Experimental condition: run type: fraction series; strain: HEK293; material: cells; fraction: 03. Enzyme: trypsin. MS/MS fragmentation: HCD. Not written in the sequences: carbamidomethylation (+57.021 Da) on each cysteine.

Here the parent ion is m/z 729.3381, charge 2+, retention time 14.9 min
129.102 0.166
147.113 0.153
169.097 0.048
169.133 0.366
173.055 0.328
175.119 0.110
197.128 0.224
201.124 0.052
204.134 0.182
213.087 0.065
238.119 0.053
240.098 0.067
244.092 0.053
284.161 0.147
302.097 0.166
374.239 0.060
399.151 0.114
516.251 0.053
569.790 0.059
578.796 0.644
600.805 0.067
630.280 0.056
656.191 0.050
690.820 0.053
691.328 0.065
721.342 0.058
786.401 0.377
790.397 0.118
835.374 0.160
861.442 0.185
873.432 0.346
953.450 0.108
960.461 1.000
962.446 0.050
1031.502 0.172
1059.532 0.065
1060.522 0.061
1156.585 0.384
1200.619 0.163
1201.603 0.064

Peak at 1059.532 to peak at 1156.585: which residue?
The residue matching the gap of 97.053 is proline (P), residue mass 97.053.

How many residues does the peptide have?
It has 14 residues.

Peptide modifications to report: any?
Yes. To report: carbamylation on the N-terminus.

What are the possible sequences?
[Carbamyl]-EEPVSSGPEEAVGK
Match confidence: 99%
Could also be: none

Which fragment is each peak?
y1+ = 147.11; y2+ = 204.13; y4+ = 374.24; y8+ = 786.40; y9+ = 873.43; y10+ = 960.46; y11+ = 1059.53; y12+ = 1156.59; y12++ = 578.80; b1+ = 173.06; b2+ = 302.10; b3+ = 399.15; y1-H2O+ = 129.10; y12-H2O++ = 569.79; PV-CO internal = 169.13; PV internal = 197.13; PVS internal = 284.16

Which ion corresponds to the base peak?
Peak at m/z 960.461, assigned y10+: the last 10 residues (SSGPEEAVGK), charge 1+.

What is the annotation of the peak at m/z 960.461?
The peak at m/z 960.461 belongs to y10+, i.e. the last 10 residues (SSGPEEAVGK), charge 1+.

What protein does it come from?
Nucleolar protein 56 (NOP56, O00567), residues 565 to 578.